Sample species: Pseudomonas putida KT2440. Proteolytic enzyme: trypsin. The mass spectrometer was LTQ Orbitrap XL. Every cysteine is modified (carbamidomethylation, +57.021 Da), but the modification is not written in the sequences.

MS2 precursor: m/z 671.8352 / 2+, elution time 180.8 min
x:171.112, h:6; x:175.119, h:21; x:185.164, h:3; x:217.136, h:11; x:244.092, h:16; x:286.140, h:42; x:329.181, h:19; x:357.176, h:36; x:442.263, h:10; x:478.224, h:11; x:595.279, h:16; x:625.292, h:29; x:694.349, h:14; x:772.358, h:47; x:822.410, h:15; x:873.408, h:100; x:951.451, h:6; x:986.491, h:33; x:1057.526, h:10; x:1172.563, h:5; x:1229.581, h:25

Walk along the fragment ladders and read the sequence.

The neutral mass is 1341.656 Da for the 2+ precursor at m/z 671.8352.

Stepping through the y ions from the C-terminus, beginning from water plus a proton (19.018):
y1 175.119: +156.101 = R
y ion 478.224: +303.105 = a stretch that the mass alone does not identify
y ion 625.292: +147.068 = F
y ion 772.358: +147.066 = F
y ion 873.408: +101.050 = T
y ion 986.491: +113.083 = L/I
y ion 1057.526: +71.035 = A
y ion 1172.563: +115.037 = D
y ion 1229.581: +57.018 = G
Difference between MH+ and the last y ion: 113.08 = L/I

With a proton (1.007) as the starting point, the b ladder from the N-terminus reads:
b2 171.112: +170.105 = possibly A + V, or G + L/I (order not shown)
b3 286.140: +115.028 = D
b4 357.176: +71.036 = A

So far the sequence reads LGDALTFF[gap 303.105]R, with masses in place of the unread parts. Read L as L or I.

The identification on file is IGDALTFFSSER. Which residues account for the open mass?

The gap of 303.105 is SSE, calculated 303.107.
Its calculated mass is 1341.656 Da, and the precursor gives 1341.656.

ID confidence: 0.99
Identified fragments: 171.112 (b2), 175.119 (y1), 244.092 (internal GDA), 286.140 (b3), 329.181 (a4), 357.176 (b4), 478.224 (y4), 625.292 (y5), 772.358 (y6), 873.408 (y7), 986.491 (y8), 1057.526 (y9), 1172.563 (y10), 1229.581 (y11)